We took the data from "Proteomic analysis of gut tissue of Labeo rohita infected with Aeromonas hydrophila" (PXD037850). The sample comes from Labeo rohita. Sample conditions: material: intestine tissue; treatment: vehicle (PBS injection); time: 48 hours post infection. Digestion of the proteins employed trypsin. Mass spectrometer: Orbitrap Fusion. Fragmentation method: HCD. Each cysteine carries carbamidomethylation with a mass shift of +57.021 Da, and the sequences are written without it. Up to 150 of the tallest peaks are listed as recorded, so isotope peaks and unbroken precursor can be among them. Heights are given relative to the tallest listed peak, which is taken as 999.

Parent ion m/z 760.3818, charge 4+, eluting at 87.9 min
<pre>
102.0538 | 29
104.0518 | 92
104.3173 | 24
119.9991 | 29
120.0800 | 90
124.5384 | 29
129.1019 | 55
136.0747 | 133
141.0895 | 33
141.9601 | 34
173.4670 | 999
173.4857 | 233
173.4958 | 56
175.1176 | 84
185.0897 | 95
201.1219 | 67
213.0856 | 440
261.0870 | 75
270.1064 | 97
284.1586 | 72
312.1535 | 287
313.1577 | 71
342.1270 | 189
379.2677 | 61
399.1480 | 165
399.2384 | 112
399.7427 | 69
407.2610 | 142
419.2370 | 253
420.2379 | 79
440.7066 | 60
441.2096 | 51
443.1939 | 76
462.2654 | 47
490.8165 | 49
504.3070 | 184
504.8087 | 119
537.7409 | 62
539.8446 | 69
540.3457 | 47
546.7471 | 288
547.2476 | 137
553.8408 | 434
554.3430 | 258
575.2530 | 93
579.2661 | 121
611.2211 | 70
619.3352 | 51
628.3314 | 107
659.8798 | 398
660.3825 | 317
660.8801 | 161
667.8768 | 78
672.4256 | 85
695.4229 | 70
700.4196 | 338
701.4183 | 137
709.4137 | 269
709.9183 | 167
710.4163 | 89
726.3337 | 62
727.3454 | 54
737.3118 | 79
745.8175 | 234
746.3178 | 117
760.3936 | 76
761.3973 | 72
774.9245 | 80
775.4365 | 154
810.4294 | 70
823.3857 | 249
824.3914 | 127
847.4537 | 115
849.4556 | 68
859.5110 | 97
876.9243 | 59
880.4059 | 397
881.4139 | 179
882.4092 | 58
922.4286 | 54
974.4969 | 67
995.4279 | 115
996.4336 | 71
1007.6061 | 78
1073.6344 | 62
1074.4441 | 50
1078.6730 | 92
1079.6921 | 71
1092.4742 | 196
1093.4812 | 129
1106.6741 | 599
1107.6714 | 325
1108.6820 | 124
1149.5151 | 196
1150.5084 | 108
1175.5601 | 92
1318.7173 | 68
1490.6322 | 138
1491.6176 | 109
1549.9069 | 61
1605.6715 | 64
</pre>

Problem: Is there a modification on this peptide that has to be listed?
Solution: Nope.

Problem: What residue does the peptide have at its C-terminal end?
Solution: That is arginine (R).

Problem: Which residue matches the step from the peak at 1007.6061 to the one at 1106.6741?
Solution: Peak-to-peak difference 99.0680; matches valine (V), residue mass 99.0684.

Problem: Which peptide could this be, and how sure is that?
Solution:
  RPPVHLPPLVPDVMPDEGPDGPFCPFR, 99%

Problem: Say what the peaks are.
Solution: 1106.6741 b10; 213.0856 int. PD; 553.8408 b10(2+); 659.8798 b12(2+); 880.4059 y7; 700.4196 b6; 1107.6714 b10 isotope; 660.3825 b12(2+) isotope; 546.7471 y9(2+); 312.1535 int. VPD; 709.4137 b13(2+); 554.3430 b10(2+) isotope; 419.2370 y3; 823.3857 y6; 745.8175 y13(2+); 1149.5151 y10; 1092.4742 y9; 342.1270 int. PDE; 504.3070 b9(2+); 881.4139 y7 isotope; 709.9183 b13(2+) isotope; 399.1480 int. PDEG; 660.8801 b12(2+) 2nd isotope; 407.2610 int. PPLV; 1490.6322 y13; 547.2476 y9(2+) isotope; 701.4183 b6 isotope; 1093.4812 y9 isotope; 824.3914 y6 isotope; 1108.6820 b10 2nd isotope; 579.2661 y4; 504.8087 b9(2+) isotope; 746.3178 y13(2+) isotope; 995.4279 y8; 399.2384 b7(2+); 1150.5084 y10 isotope; 270.1064 int. GPD; 185.0897 int. PD-CO; 575.2530 y10(2+); 1078.6730 a10; 104.0518 immonium M; 120.0800 immonium F; 710.4163 b13(2+) 2nd isotope; 672.4256 a6; 175.1176 y1; 420.2379 y3 isotope; 1007.6061 b9; 443.1939 int. PDVM; 313.1577 int. VPD isotope; 996.4336 y8 isotope; 399.7427 b7(2+) isotope; 537.7409 y9-H2O(2+); 726.3337 y5; 440.7066 y7(2+); 882.4092 y7 2nd isotope; 441.2096 y7(2+) isotope; 102.0538 immonium E

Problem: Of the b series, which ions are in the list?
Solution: b6, b7, b9, b10, b12 and b13.

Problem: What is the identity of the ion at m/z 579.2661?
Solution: The ion y4 accounts for m/z 579.2661: the last 4 residues (CPFR), charge 1+.

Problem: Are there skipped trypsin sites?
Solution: Count: 0.